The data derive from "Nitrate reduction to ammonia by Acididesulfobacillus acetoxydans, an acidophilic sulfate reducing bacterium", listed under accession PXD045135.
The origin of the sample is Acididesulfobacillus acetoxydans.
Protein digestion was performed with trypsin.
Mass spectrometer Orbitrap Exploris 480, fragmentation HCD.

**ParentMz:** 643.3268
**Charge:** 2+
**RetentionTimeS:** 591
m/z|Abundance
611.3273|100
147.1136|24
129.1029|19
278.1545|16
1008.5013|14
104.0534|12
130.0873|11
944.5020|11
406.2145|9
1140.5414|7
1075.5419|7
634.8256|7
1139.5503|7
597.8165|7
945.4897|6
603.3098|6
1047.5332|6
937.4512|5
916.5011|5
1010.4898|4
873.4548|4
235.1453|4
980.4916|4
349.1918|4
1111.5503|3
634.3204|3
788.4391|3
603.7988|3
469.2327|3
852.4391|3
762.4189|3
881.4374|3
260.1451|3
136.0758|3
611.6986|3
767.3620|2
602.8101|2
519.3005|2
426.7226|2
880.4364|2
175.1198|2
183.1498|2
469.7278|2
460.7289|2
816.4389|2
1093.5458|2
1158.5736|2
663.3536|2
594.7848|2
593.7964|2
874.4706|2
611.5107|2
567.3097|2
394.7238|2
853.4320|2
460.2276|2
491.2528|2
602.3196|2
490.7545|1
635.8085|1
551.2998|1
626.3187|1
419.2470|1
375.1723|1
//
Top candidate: VYRGM(+15.99)GSIGAMK (0.99)
Elemental formula: C54H92N16O16S2 | Share of listed intensity explained: 75% | Cleavages seen: 8 of 11 | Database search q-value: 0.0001 | Protein: Inosine-5'-monophosphate dehydrogenase (guaB, A0A8S0VY11) | Location: 383-394 | Protein's organism: Acididesulfobacillus acetoxydans | Measured neutral mass: 1284.639 Da | Order not fixed by the main ion series: Y2-R3, G4-M5, G6-S7
Ion assignments: 611.3273 [precursor-CH4SO²⁺], 147.1136 [y1], 129.1029 [y1-H2O], 278.1545 [y2], 1008.5013 [b10], 104.0534 [immonium M], 130.0873 [y1-NH3], 944.5020 [b10-CH4SO], 406.2145 [y4], 1075.5419 [b11-CH4SO], 634.8256 [precursor-NH3²⁺], 1139.5503 [b11], 937.4512 [b9], 235.1453 [a2], 349.1918 [y3], 1111.5503 [a11], 634.3204 [precursor-H2O²⁺], 469.2327 [b9²⁺], 852.4391 [a8], 260.1451 [y2-H2O], 136.0758 [immonium Y], 767.3620 [b7], 519.3005 [y5], 880.4364 [b8], 460.7289 [b9-NH3²⁺], 816.4389 [b8-CH4SO], 663.3536 [y7], 593.7964 [y11²⁺], 460.2276 [b9-H2O²⁺], 419.2470 [b3], 375.1723 [b7-H2O²⁺]